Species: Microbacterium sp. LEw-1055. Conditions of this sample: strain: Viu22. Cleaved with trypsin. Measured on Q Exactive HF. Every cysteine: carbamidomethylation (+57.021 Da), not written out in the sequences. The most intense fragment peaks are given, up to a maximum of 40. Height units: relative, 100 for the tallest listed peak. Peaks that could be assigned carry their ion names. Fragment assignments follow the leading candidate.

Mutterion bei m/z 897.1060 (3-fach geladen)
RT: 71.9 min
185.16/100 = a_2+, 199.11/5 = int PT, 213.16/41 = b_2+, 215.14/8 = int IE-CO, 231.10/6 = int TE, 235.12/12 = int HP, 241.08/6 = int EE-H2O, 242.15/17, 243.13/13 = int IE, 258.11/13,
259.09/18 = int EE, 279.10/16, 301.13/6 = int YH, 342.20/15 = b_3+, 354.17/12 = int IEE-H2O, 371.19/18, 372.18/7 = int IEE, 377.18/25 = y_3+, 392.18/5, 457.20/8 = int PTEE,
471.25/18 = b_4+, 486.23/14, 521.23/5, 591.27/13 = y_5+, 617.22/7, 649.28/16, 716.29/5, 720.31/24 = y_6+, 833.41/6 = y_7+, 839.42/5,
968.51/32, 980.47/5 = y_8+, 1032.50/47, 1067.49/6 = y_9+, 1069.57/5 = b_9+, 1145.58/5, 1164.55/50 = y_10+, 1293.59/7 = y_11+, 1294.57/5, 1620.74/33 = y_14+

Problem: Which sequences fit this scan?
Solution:
1. VIEEIGKYHPTEEPSFIEVDSDR (0.99)
Probably co-isolated: YDIQEIPADM[+15.9949]ADVVAK, 2+, precursor 897.44. Ions: 279.10 (b_2+) | 392.18 (b_3+) | 649.28 (b_5+) | 1032.50 (y_10+) | 1145.58 (y_11+)